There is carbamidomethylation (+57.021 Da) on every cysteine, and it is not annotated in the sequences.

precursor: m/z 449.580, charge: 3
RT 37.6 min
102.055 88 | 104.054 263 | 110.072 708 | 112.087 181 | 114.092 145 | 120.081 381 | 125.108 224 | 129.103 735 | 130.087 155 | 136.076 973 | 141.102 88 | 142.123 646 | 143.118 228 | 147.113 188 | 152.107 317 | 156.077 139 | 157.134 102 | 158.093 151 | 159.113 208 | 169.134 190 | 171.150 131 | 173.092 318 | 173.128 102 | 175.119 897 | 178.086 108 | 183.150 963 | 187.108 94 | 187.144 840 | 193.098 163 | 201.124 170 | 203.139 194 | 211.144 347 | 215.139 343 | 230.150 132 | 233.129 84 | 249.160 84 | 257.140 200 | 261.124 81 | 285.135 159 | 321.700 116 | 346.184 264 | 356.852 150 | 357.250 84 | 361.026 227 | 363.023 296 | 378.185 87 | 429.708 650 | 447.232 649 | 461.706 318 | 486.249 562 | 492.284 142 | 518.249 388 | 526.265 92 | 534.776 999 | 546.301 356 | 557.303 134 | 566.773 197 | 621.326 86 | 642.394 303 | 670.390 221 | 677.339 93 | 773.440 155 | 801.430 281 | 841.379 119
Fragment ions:
102.055 Imm-E
104.054 Imm-M
112.087 Imm-R-NH3
158.093 y1-NH3
175.119 y1
187.144 a2
215.139 b2
346.184 y3
447.232 y4
546.301 y5
557.303 b5
642.394 a6
670.390 b6
677.339 y6
773.440 a7
801.430 b7
Proposed sequence: TLREGIMVTGNR
Probability correct: 0.99
Modifications: none
Formula: C55H99N19O18S
Calculated mass: 1345.7136 Da
Share of listed intensity explained: 28%
Order taken from the database: T1-L2, R3-G5, G10-N11

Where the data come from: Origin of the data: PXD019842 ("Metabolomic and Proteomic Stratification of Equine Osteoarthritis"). Source organism: Equus caballus. Synovial fluid treated with hyaluronidase and filtered; native or ProteoMiner-depleted; trypsin (plus Lys-C for depleted) digestion; nanoLC Q Exactive, 60, 90 or 120 min gradients. Sample details: material: synovial fluid; extract: ProteoMiner depleted. Digestion was done with trypsin. Instrument = Q Exactive.